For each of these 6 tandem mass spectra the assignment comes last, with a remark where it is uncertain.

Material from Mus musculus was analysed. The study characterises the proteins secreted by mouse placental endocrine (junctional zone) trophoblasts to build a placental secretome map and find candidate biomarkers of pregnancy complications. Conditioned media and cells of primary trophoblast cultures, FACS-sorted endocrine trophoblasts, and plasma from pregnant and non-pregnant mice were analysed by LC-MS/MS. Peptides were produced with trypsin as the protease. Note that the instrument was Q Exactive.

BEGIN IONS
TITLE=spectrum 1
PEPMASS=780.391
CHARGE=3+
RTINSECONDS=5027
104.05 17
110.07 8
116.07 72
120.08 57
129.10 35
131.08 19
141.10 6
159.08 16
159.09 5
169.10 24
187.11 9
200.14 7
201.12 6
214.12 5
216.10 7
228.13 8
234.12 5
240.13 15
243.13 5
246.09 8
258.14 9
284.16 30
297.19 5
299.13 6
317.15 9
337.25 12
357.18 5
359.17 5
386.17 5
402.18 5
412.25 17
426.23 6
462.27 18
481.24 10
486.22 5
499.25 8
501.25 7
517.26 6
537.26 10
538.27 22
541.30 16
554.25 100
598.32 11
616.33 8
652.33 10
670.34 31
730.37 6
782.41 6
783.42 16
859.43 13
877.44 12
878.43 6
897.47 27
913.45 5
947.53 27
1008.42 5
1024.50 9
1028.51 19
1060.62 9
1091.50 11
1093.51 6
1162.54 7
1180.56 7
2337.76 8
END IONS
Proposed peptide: SAGTSLVNFFSSLMNLEEKPAP (near certain, 99%)
Matched peaks: 116.07 y1 +P; 187.11 y2 +A; 284.16 y3 +P; 412.25 y4 +K; 541.30 y5 +E; 670.34 y6 +E; 783.42 y7 +L; 897.47 y8 +N; 1028.51 y9 +M; 159.08 b2 +SA; 216.10 b3 +G; 317.15 b4 +T; 517.26 b6 +SL; 616.33 b7 +V; 730.37 b8 +N; 877.44 b9 +F; 1024.50 b10 +F; 169.10 y2-H2O; 652.33 y6-H2O; 299.13 b4-H2O; 386.17 b5-H2O; 499.25 b6-H2O; 598.32 b7-H2O; 859.43 b9-H2O; 1180.56 b12-H2O; 131.08 a2; 200.14 NL-CO internal; 201.12 SL internal; 214.12 VN internal; 228.13 NL internal; 240.13 EK-H2O internal; 243.13 LE internal; 246.09 MN internal; 258.14 EK internal; 297.19 KPA internal; 357.18 NLE internal; 359.17 LMN internal; 426.23 EKPA internal; 486.22 NLEE internal; 104.05 imm. M; 120.08 imm. F

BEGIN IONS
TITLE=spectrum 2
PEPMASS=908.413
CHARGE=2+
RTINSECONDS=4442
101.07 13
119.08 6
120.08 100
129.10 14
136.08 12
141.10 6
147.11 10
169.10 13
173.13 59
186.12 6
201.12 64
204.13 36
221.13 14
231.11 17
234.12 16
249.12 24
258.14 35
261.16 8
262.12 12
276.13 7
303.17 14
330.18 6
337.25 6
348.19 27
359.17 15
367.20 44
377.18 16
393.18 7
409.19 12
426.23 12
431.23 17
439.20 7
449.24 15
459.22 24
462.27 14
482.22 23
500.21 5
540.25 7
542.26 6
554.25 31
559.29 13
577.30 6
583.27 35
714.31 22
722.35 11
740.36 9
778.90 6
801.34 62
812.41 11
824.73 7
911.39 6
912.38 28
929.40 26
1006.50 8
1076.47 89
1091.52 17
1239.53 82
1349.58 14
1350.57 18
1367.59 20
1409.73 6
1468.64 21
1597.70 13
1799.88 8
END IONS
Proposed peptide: SLFTQYFQSMTDYGK (near certain, 99%)
Matched peaks: 147.11 y1 +K; 204.13 y2 +G; 367.20 y3 +Y; 482.22 y4 +D; 583.27 y5 +T; 714.31 y6 +M; 801.34 y7 +S; 929.40 y8 +Q; 1076.47 y9 +F; 1239.53 y10 +Y; 1367.59 y11 +Q; 1468.64 y12 +T; 201.12 b2 +SL; 348.19 b3 +F; 449.24 b4 +T; 740.36 b6 +QY; 129.10 y1-H2O; 186.12 y2-H2O; 911.39 y8-H2O; 912.38 y8-NH3; 1349.58 y11-H2O; 1350.57 y11-NH3; 1597.70 y13-H2O; 330.18 b3-H2O; 431.23 b4-H2O; 559.29 b5-H2O; 722.35 b6-H2O; 173.13 a2; 221.13 FT-CO internal; 231.11 FT-H2O internal; 249.12 FT internal; 261.16 LF internal; 276.13 FQ internal; 359.17 FTQ-H2O internal; 377.18 FTQ internal; 393.18 TQY internal; 439.20 QYF internal; 540.25 FTQY internal; 120.08 imm. F; 136.08 imm. Y

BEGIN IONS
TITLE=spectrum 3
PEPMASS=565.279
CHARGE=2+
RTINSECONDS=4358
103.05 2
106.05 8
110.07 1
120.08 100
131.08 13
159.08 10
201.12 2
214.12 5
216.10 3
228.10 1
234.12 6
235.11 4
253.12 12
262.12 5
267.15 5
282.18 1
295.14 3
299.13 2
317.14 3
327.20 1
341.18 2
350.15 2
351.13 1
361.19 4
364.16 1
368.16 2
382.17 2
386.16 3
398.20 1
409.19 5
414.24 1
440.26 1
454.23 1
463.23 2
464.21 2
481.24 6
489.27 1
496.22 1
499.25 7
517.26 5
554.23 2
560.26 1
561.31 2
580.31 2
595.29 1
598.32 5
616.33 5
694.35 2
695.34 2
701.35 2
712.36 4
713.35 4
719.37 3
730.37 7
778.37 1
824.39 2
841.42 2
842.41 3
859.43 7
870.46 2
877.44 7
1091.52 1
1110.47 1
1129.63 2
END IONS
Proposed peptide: SAGTSLVNFFS (near certain, 99%)
Matched peaks: 106.05 y1 +S; 253.12 y2 +F; 159.08 b2 +SA; 216.10 b3 +G; 317.14 b4 +T; 517.26 b6 +SL; 616.33 b7 +V; 730.37 b8 +N; 877.44 b9 +F; 235.11 y2-H2O; 382.17 y3-H2O; 496.22 y4-H2O; 595.29 y5-H2O; 299.13 b4-H2O; 386.16 b5-H2O; 499.25 b6-H2O; 598.32 b7-H2O; 712.36 b8-H2O; 713.35 b8-NH3; 859.43 b9-H2O; 131.08 a2; 489.27 a6; 201.12 SL internal; 214.12 VN internal; 234.12 NF-CO internal; 262.12 NF internal; 267.15 FF-CO internal; 295.14 FF internal; 327.20 LVN internal; 361.19 VNF internal; 409.19 NFF internal; 414.24 SLVN internal; 120.08 imm. F

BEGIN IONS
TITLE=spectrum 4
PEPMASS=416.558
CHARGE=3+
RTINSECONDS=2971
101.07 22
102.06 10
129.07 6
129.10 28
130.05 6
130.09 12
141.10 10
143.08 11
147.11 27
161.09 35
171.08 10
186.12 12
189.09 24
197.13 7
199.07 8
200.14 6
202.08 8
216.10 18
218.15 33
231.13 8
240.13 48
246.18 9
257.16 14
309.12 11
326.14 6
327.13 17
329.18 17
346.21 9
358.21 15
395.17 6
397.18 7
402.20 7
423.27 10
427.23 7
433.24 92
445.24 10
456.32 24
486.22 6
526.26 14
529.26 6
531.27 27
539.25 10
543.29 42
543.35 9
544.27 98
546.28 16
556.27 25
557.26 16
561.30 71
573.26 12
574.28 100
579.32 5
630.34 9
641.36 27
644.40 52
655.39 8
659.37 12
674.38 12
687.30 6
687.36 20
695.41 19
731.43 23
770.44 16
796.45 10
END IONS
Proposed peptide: (cam)-AKTSEIQSQAK (likely, 80%) or AK(cam)TSEIQSQAK (long shot, 5%)
Positional isomers that this scan does not fully resolve.
Matched peaks for the first candidate: 147.11 y1 +K; 218.15 y2 +A; 346.21 y3 +Q; 433.24 y4 +S; 561.30 y5 +Q; 674.38 y6 +I; 129.07 b1 +(cam)-A; 257.16 b2 +K; 358.21 b3 +T; 445.24 b4 +S; 574.28 b5 +E; 687.36 b6 +I; 129.10 y1-H2O; 130.09 y1-NH3; 200.14 y2-H2O; 329.18 y3-NH3; 543.29 y5-H2O; 544.27 y5-NH3; 240.13 b2-NH3; 427.23 b4-H2O; 556.27 b5-H2O; 546.28 a5; 659.37 a6; 161.09 TS-CO internal; 171.08 TS-H2O internal; 189.09 TS internal; 216.10 QS internal; 102.06 imm. E

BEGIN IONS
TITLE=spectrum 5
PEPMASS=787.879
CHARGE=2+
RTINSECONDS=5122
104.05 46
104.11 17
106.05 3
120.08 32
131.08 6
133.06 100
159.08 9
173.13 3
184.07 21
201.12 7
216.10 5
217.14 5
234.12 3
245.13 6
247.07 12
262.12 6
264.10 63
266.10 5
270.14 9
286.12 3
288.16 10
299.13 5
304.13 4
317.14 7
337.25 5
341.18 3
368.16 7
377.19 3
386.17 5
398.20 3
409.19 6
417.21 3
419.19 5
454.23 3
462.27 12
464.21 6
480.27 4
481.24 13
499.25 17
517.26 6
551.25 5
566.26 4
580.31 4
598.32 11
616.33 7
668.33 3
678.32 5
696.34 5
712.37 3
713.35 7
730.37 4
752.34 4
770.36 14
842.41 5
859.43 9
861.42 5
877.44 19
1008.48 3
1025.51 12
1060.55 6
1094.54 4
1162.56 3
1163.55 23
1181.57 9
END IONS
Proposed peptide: SAGTSLVNFFSSLMN (near certain, 99%)
Matched peaks: 133.06 y1 +N; 264.10 y2 +M; 377.19 y3 +L; 464.21 y4 +S; 551.25 y5 +S; 159.08 b2 +SA; 216.10 b3 +G; 317.14 b4 +T; 517.26 b6 +SL; 616.33 b7 +V; 730.37 b8 +N; 877.44 b9 +F; 247.07 y2-NH3; 299.13 b4-H2O; 386.17 b5-H2O; 499.25 b6-H2O; 598.32 b7-H2O; 712.37 b8-H2O; 713.35 b8-NH3; 859.43 b9-H2O; 131.08 a2; 173.13 SL-CO internal; 201.12 SL internal; 217.14 LM-CO internal; 234.12 NF-CO internal; 245.13 LM internal; 262.12 NF internal; 270.14 SSL-H2O internal; 288.16 SSL internal; 409.19 NFF internal; 419.19 SSLM internal; 104.05 imm. M; 120.08 imm. F

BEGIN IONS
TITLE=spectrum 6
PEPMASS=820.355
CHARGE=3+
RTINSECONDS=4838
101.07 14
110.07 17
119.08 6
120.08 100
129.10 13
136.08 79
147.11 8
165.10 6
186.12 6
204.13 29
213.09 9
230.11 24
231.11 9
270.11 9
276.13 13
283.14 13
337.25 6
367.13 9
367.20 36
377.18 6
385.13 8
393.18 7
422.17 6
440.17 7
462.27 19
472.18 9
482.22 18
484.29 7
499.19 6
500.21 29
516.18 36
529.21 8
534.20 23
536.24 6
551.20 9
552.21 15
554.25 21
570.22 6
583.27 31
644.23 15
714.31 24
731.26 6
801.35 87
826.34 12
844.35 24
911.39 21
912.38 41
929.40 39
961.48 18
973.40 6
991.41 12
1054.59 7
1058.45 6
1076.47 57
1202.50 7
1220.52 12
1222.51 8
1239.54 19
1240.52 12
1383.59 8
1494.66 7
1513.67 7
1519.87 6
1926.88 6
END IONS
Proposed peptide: DGPDMQSLFTQYFQSMTDYGK (near certain, 99%)
Matched peaks: 147.11 y1 +K; 204.13 y2 +G; 367.20 y3 +Y; 482.22 y4 +D; 583.27 y5 +T; 714.31 y6 +M; 801.35 y7 +S; 929.40 y8 +Q; 1076.47 y9 +F; 1239.54 y10 +Y; 270.11 b3 +DGP; 385.13 b4 +D; 516.18 b5 +M; 644.23 b6 +Q; 731.26 b7 +S; 844.35 b8 +L; 991.41 b9 +F; 1220.52 b11 +TQ; 1383.59 b12 +Y; 129.10 y1-H2O; 186.12 y2-H2O; 911.39 y8-H2O; 912.38 y8-NH3; 1058.45 y9-H2O; 1222.51 y10-NH3; 367.13 b4-H2O; 826.34 b8-H2O; 973.40 b9-H2O; 1202.50 b11-H2O; 213.09 PD internal; 230.11 TQ internal; 276.13 FQ internal; 377.18 FTQ internal; 393.18 TQY internal; 472.18 PDMQ internal; 120.08 imm. F; 136.08 imm. Y